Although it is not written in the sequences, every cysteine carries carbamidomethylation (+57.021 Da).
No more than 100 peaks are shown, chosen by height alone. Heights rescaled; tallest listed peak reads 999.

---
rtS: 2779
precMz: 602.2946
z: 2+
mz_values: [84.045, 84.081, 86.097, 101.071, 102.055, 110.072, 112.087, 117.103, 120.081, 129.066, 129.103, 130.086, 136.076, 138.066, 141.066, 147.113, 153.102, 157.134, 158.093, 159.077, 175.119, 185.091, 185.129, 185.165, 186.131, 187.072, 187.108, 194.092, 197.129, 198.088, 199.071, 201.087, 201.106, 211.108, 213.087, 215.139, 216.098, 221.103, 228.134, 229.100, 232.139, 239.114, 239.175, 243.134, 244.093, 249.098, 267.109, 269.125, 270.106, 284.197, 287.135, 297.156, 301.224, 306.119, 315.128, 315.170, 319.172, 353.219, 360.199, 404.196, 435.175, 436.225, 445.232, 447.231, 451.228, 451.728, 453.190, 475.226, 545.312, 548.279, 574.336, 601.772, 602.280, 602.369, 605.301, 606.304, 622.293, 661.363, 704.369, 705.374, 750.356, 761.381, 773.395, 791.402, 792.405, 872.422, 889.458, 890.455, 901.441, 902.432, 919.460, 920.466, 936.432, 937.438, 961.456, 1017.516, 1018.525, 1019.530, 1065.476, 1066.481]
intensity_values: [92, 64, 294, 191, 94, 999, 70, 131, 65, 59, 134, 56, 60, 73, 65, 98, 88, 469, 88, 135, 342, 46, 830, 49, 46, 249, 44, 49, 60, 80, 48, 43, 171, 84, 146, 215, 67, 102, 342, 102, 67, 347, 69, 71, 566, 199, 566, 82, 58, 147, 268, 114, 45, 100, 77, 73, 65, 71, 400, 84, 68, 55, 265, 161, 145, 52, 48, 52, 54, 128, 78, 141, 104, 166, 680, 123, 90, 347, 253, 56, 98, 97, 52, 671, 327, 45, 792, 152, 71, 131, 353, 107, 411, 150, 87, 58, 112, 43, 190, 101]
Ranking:
1) GEGAPMSSAQIR [firm]
Chemical formula: C48H82N16O18S | Theoretical neutral mass: 1202.5714 Da | Error: +2.7 ppm | Neutral mass: 1202.575 Da | Order not fixed by the main ion series: G1-E2, P5-M6, S8-I11
Assignments:
E-H2O immonium: 84.045
L/I immonium: 86.097
Q immonium: 101.071
E immonium: 102.055
R-NH3 immonium: 112.087
y1-NH3: 158.093
a2: 159.077
y1: 175.119
b2: 187.072
a3: 216.098
b3: 244.093
a4: 287.135
b4: 315.128
y8-H2O 2+: 436.225
y8 2+: 445.232
y5: 574.336
y6: 661.363
y8-NH3: 872.422
y8: 889.458
y8 isotope: 890.455
y10: 1017.516
Probably co-isolated: ALVQSVGTGASGR [z=2] - b2 185.129, y2 232.139, b3 284.197, y3 319.172, y5 447.231, y6 548.279, y7 605.301, y8 704.369, y9 791.402, y10 919.460, y11 1018.525

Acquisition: Species listed for the study: Caenorhabditis elegans and Homo sapiens. The study examines how metazoan cells clear proteins made by stop codon readthrough into the 3′UTR, involving the BAG6 chaperone complex and the ribosome collision sensor GCN1. Proteomics covers affinity pull-downs (GFP-Trap interactome and mRNA pull-down of a YFP reporter) from C. elegans and samples from human HEK293 cells. Protease for the digest: trypsin. Mass spectrometer Q Exactive HF, fragmentation HCD.